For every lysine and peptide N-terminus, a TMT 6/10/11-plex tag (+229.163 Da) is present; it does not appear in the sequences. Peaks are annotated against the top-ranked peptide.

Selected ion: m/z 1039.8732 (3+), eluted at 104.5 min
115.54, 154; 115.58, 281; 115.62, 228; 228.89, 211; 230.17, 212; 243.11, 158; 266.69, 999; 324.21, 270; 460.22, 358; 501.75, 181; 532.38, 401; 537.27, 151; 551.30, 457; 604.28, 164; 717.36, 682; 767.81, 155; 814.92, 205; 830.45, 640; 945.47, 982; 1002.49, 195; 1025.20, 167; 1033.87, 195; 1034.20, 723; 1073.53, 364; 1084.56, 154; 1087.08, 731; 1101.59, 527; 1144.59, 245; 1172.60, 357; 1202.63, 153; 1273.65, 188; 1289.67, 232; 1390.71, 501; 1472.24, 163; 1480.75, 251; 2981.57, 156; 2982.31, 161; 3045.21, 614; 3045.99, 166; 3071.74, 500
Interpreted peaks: y2 +KR = 532.38; y2++ = 266.69; y3++ +D = 324.21; y7 = 1101.59; y7++ = 551.30; y8 +T = 1202.63; y9 +S = 1289.67; y10 +T = 1390.71; y18++ = 1087.08; y19++ +D = 1144.59; b2 +DD = 460.22; b4 +SG = 604.28; b5 +I = 717.36; b6 +L = 830.45; b7 +D = 945.47; b8 +G = 1002.49; b9 +A = 1073.53; b10 +V = 1172.60; b11 +T = 1273.65; b24++ = 1472.24; y7-NH3 = 1084.56; precursor-H2O+++ = 1033.87; precursor-NH3+++ = 1034.20; int. NQ = 243.11; cleaved tag = 230.17
Assignment: DDSGILDGAVTLNQVTSTPQNDDKR, confident
Modified residues: only the fixed ones | Molecular formula: C124[13C]8H219N35[15N]2O49 | Mass error: -0.4 ppm | Intensity explained: 74% | Bonds covered: 16 of 24 | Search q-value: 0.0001 | From protein: Iron-sulfur cluster biosynthesis family protein (BWR10_13745, A0A2A5L652) | Position in protein: 98-122 | Neutral mass: 3116.598 Da

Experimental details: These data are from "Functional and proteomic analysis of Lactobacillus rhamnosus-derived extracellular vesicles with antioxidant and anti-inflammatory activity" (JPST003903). The specimen is from Lacticaseibacillus rhamnosus. Conditions of this sample: strain: BS-Pro-8 (KCTC 15876BP); material: bacterial vesicles (extracellular vesicles and cell-derived vesicles, pooled); method: TMT 6-plex, nano-LC C18, Orbitrap Exploris 480; tmt channels: extracellular vesicles and cell-derived vesicles. Digestion enzyme: trypsin. These are HCD spectra.